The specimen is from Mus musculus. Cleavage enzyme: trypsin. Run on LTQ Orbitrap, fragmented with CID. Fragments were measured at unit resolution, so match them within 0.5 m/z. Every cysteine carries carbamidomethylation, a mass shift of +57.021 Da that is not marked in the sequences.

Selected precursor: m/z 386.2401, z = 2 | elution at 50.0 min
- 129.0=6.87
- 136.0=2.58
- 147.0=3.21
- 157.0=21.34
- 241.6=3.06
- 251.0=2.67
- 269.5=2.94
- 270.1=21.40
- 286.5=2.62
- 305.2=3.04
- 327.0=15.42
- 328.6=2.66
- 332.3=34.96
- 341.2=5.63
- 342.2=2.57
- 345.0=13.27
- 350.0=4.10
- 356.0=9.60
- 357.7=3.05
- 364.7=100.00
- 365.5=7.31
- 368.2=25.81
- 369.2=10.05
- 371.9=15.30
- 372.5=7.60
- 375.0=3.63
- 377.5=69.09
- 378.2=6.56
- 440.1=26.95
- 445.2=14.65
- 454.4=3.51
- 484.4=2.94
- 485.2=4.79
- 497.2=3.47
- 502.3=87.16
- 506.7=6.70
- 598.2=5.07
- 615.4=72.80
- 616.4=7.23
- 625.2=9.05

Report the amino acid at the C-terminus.
That is lysine (K).

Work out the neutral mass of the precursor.
Subtract 1.00728 from the m/z and multiply the result by 2: 770.466 Da.

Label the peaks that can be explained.
147.0 (y1 +K), 332.3 (y3 +GQ), 445.2 (y4 +L), 502.3 (y5 +G), 615.4 (y6 +L), 157.0 (b1 +(carb)-L), 270.1 (b2 +L), 497.2 (b5 +GLG), 625.2 (b6 +Q), 485.2 (y5-NH3), 377.5 (p-H2O²⁺), 616.4 (y6 13C)

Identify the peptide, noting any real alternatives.
- (carb)-LLGLGQK | 85%
- something unlisted | 15%

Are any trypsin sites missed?
Missed sites: 0.

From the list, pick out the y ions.
y1, y3, y4, y5 and y6.

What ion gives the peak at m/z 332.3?
m/z 332.3 corresponds to y3, i.e. the last 3 residues (GQK), charge 1+.